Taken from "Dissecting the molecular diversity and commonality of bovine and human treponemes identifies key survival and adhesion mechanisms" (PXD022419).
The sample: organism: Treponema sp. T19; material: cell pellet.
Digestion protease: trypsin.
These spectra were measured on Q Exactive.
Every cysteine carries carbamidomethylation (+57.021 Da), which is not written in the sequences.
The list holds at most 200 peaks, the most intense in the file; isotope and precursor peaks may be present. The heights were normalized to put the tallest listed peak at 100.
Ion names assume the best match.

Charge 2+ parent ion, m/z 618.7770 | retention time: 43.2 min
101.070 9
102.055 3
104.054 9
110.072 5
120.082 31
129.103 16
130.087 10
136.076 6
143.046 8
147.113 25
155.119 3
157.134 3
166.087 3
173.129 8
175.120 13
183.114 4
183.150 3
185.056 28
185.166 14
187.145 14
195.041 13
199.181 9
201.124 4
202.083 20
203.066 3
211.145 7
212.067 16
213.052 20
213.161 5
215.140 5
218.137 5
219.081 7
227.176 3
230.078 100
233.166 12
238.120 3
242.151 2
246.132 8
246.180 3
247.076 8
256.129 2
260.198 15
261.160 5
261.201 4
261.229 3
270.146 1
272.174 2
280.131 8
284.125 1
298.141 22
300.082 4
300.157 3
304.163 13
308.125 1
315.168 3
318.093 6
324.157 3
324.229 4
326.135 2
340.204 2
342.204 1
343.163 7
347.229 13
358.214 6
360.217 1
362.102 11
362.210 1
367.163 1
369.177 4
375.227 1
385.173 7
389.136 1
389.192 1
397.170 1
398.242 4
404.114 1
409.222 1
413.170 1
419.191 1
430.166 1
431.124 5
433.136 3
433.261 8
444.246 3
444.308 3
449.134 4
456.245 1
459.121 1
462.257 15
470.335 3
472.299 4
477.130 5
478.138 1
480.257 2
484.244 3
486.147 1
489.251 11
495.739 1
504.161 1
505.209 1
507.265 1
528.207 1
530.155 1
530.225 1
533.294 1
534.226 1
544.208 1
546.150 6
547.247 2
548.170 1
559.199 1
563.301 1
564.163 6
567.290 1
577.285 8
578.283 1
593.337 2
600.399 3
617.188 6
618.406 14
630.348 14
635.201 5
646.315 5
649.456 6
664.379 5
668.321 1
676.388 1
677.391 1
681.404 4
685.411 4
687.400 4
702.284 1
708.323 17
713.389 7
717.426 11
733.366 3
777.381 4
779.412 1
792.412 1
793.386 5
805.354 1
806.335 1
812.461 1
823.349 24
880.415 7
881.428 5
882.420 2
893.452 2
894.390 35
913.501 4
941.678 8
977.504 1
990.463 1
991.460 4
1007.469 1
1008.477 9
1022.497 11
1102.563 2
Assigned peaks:
  147.113 y1 +K
  260.198 y2 +I
  347.229 y3 +S
  462.257 y4 +D
  577.285 y5 +D
  708.323 y6 +M
  823.349 y7 +D
  894.390 y8 +A
  1007.469 y9 +I
  230.078 b2 +DN
  343.163 b3 +I
  129.103 y1-H2O
  130.087 y1-NH3
  444.246 y4-H2O
  212.067 b2-H2O
  213.052 b2-NH3
  326.135 b3-NH3
  397.170 b4-NH3
  202.083 a2
  315.168 a3
  300.082 int(DDS-H2O)
  300.157 int(IAD)
  318.093 int(DDS)
  362.102 int(DMD)
  449.134 int(MDDS)
  477.130 int(DMDD)
  104.054 Imm-M
  261.201 y2 isotope
  478.138 int(DMDD) isotope
  578.283 y5 isotope
Candidate peptides: {"DNIADMDDSIK": "99%"}
Mods: none; Molecular formula: C49H81N13O22S; Precursor error: +4.4 ppm; Share of listed intensity explained: 40%; From protein: TolC family type I secretion outer membrane protein (HMPREF9195_01092, A0AA87TF24); Stretches of unproven order: D1-N2
Probably co-isolated: ILQSFVQDER (2+, m/z 617.83): y1 175.120, b2 227.176, y2 304.163, y3 419.191, y4 547.247, y5 646.315, y6 793.386, y7 880.415, y8 1008.477